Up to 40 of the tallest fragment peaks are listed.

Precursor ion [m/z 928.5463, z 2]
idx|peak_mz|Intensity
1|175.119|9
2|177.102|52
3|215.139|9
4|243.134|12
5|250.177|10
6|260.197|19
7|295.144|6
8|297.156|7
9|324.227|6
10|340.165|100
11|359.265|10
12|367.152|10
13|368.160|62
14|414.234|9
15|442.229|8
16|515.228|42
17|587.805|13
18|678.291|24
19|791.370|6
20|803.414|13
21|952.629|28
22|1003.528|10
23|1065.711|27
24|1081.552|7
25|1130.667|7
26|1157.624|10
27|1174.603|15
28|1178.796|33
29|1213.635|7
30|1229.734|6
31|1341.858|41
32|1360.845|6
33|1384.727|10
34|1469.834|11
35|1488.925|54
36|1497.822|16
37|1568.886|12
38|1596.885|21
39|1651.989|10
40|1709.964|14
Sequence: (cam)-FYFYLINRPILVLK
Probability correct: 80%
Competing matches: none close
Neutral mass: 1855.078 Da
Annotation:
- a1, 177.102
- y2, 260.197
- internal PIL, 324.227
- a2, 340.165
- y3, 359.265
- b2, 368.160
- b3, 515.228
- b8(2+), 587.805
- b4, 678.291
- b5, 791.370
- y8, 952.629
- y9, 1065.711
- b8, 1174.603
- y10, 1178.796
- y11, 1341.858
- b10, 1384.727
- a11, 1469.834
- y12, 1488.925
- b11, 1497.822
- a12, 1568.886
- b12, 1596.885
- y13, 1651.989
- b13, 1709.964

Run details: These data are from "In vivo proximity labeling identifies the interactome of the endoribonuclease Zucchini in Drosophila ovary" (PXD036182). The sample comes from Drosophila melanogaster. Sample conditions: material: ovary; extract: streptavidin-enriched biotinylated peptides. Cleaved with trypsin. Acquisition: HCD on Orbitrap Eclipse.